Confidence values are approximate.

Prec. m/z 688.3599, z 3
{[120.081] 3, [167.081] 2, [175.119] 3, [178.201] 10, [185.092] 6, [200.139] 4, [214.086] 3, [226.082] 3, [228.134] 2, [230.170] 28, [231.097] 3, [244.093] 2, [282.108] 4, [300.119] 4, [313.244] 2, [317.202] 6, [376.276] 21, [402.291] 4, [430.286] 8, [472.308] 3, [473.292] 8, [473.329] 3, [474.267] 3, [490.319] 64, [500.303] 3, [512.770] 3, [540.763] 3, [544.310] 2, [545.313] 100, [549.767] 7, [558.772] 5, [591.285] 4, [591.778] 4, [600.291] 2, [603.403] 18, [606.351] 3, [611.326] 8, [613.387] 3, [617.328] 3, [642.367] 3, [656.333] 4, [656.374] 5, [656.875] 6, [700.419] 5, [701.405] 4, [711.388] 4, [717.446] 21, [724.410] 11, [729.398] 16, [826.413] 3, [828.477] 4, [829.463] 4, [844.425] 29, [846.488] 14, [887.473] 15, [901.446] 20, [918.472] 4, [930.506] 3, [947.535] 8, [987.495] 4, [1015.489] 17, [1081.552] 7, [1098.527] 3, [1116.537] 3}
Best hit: (tmt)-SIDPSDGNTTENINK(tmt)
Estimated confidence: almost certain, 99%
Modified residues: a TMT 6/10/11-plex tag on the N-terminus and a TMT 6/10/11-plex tag on K15; Elemental formula: C80[13C]8H145N21[15N]2O33; Theoretical neutral mass: 2062.0584 Da; Share of listed intensity explained: 78%; Cleavages seen: 14 of 14; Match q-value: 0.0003; Protein's organism: Mus musculus; Neutral mass: 2062.058 Da
What each peak is:
{[120.081] 3 = unassigned, [167.081] 2 = int(PS-H2O), [175.119] 3 = unassigned, [178.201] 10 = unassigned, [185.092] 6 = int(PS), [200.139] 4 = int(NI-CO), [214.086] 3 = unassigned, [226.082] 3 = int(EN-H2O), [228.134] 2 = int(NI), [230.170] 28 = intact tag, [231.097] 3 = int(TE), [244.093] 2 = int(EN), [282.108] 4 = int(DPS-H2O), [300.119] 4 = int(DPS), [313.244] 2 = unassigned, [317.202] 6 = b1+, [376.276] 21 = y1+, [402.291] 4 = a2+, [430.286] 8 = b2+, [472.308] 3 = y2-H2O+, [473.292] 8 = y2-NH3+, [473.329] 3 = unassigned, [474.267] 3 = y6++, [490.319] 64 = y2+, [500.303] 3 = unassigned, [512.770] 3 = unassigned, [540.763] 3 = unassigned, [544.310] 2 = unassigned, [545.313] 100 = b3+, [549.767] 7 = unassigned, [558.772] 5 = unassigned, [591.285] 4 = unassigned, [591.778] 4 = unassigned, [600.291] 2 = unassigned, [603.403] 18 = y3+, [606.351] 3 = unassigned, [611.326] 8 = unassigned, [613.387] 3 = unassigned, [617.328] 3 = unassigned, [642.367] 3 = b4+, [656.333] 4 = unassigned, [656.374] 5 = unassigned, [656.875] 6 = unassigned, [700.419] 5 = y4-NH3+, [701.405] 4 = a5+, [711.388] 4 = b5-H2O+, [717.446] 21 = y4+, [724.410] 11 = unassigned, [729.398] 16 = b5+, [826.413] 3 = b6-H2O+, [828.477] 4 = y5-H2O+, [829.463] 4 = y5-NH3+, [844.425] 29 = b6+, [846.488] 14 = y5+, [887.473] 15 = unassigned, [901.446] 20 = b7+, [918.472] 4 = unassigned, [930.506] 3 = y6-NH3+, [947.535] 8 = y6+, [987.495] 4 = a8+, [1015.489] 17 = b8+, [1081.552] 7 = unassigned, [1098.527] 3 = b9-H2O+, [1116.537] 3 = b9+}

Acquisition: The sample is from Mus musculus. Recorded for this sample: run type: fraction series; material: liver; genotype: Hlcs floxed; time: 24 h fasted; tmt mix: eGFP-injected control and iCre-injected Hlcs liver knockout; fraction: 18. Cleaved with trypsin. Acquired on Orbitrap Fusion Lumos with HCD.